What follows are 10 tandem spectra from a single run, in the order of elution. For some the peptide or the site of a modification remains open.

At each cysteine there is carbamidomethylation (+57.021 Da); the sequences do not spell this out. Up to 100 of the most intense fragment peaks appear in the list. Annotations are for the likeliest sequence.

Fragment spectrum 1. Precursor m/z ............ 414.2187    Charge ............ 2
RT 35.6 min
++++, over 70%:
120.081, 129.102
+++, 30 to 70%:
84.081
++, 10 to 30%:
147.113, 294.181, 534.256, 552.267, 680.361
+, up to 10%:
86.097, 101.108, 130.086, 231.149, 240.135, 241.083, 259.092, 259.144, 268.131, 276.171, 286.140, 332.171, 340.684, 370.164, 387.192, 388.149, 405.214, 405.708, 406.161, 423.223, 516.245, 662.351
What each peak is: no ion series assigned
Proposed peptide: unassigned

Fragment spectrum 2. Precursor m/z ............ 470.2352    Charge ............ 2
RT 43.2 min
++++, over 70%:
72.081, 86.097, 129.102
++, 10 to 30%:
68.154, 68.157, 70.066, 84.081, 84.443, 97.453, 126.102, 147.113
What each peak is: V immonium = 72.081, y(1)-H2O = 129.102, K-NH3 immonium = 84.081, y(1) = 147.113
Proposed peptide: KM[+15.9949]AEVM[+15.9949]AK
Estimated probability: 45%
Could also be: none in contention

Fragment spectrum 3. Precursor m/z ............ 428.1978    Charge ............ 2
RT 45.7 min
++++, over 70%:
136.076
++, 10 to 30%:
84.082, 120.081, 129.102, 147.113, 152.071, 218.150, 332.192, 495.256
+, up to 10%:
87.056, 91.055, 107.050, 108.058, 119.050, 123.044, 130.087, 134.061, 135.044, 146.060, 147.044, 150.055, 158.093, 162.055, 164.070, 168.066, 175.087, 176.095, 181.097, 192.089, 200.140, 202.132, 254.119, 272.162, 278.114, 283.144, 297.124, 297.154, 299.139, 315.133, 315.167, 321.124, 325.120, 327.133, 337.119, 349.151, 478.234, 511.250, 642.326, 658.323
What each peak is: no ion series assigned
Proposed peptide: no peptide assigned

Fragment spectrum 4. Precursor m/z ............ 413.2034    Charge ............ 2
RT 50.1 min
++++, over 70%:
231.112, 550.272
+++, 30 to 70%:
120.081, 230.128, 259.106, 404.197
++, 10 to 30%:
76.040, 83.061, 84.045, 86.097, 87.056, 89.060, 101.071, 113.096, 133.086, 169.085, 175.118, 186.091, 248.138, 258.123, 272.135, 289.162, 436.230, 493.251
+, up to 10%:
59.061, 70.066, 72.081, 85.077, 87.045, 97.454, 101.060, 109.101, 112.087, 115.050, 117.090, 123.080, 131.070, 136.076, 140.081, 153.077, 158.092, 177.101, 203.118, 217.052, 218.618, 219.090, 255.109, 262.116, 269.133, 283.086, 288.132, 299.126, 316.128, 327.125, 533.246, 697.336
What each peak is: y(5) = 550.272, F immonium = 120.081, p-H2O^2+ = 404.197, b(2)-NH3 = 259.106, a(1) = 101.071, y(1) = 175.118, y(3) = 436.230, y(2) = 289.162, b(2)-H2O = 258.123, y(4) = 493.251, a(2) = 248.138, y(2)-NH3 = 272.135, Q-NH3 immonium = 84.045, N immonium = 87.056, b(3)-NH3 = 316.128, R-NH3 immonium = 112.087, y(6) = 697.336, internal-GG = 115.050, y(5)-NH3 = 533.246, internal-FN = 262.116, y(1)-NH3 = 158.092
Proposed peptide: QFGGFNR
Estimated probability: 98%
Could also be: none in contention
Mass error: -0.8 ppm | Matched intensity: 55% | Source protein: S-formylglutathione hydrolase (CHLRE_03g158800v5, A0A2K3DW83) | Protein positions: 14-20 | Order not fixed by the main ion series: none

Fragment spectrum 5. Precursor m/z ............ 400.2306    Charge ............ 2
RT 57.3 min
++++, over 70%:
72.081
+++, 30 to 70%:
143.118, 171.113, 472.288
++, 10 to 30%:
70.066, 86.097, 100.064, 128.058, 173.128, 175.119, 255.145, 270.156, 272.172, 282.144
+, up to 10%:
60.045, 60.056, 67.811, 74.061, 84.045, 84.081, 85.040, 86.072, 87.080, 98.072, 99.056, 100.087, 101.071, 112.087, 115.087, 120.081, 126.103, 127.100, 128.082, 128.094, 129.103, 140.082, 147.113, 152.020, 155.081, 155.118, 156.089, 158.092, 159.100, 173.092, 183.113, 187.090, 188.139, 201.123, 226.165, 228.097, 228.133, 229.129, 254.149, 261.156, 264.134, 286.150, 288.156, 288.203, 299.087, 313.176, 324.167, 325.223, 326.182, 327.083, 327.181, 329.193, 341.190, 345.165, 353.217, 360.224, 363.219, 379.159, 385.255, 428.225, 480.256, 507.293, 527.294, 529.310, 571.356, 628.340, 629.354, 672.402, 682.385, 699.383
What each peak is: no ion series assigned
Proposed peptide: unassigned

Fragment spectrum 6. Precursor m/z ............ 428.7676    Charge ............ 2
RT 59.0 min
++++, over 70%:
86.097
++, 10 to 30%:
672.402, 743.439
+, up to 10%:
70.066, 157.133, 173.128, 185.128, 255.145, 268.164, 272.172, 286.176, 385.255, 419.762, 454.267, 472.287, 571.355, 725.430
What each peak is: no ion series assigned
Proposed peptide: unassigned

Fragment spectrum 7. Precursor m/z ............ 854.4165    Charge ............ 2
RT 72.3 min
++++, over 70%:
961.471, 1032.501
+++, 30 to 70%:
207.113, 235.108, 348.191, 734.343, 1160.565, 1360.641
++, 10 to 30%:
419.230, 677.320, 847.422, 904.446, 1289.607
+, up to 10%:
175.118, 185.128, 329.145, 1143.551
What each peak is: no ion series assigned
Proposed peptide: no reliable match

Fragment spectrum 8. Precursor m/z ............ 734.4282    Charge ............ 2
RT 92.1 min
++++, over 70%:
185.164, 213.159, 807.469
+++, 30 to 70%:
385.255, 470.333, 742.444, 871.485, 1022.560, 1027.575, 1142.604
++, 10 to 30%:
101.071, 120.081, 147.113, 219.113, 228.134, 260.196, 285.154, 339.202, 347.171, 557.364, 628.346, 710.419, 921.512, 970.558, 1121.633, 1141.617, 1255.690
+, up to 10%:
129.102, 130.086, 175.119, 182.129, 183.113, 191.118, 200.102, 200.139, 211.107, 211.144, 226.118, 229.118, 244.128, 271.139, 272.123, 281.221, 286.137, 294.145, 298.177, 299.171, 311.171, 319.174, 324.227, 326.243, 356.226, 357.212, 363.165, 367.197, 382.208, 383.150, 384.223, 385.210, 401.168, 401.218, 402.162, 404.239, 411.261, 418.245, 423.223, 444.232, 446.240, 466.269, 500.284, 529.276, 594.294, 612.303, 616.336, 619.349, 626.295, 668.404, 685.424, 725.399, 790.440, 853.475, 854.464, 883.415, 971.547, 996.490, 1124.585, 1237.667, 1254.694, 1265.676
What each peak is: no ion series assigned
Proposed peptide: no confident match

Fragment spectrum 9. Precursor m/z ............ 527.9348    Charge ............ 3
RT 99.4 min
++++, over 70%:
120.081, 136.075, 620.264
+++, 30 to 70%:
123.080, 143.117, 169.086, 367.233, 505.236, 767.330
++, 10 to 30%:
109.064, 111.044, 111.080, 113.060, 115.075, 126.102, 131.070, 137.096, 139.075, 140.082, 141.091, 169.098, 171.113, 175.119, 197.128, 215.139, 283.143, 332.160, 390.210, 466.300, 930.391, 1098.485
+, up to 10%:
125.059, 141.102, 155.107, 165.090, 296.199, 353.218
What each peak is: no ion series assigned
Proposed peptide: unidentified

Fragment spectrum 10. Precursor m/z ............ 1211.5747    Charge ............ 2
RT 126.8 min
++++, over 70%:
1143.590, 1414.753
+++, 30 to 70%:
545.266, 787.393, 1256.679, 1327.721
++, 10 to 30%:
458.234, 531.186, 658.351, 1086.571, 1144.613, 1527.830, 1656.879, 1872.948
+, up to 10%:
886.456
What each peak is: no ion series assigned
Proposed peptide: no reliable match
Seems to contain ions of: EASNM[+15.9949]TDEISALGSLVELSGPER, 2+, precursor 1211.07. Ions: y(4) = 458.234, y(5) = 545.266, y(6) = 658.351, y(7) = 787.393, y(12) = 1256.679, y(13) = 1327.721, y(14) = 1414.753, y(15) = 1527.830, y(16) = 1656.879, y(18) = 1872.948

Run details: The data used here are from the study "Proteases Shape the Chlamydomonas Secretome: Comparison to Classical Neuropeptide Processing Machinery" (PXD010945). Taxon: Chlamydomonas reinhardtii. The sample: material: soluble secretome of mating gametes; extract: SDS-PAGE gel slice, tryptic digest. Enzyme: trypsin. Instrument for these spectra: Orbitrap Fusion.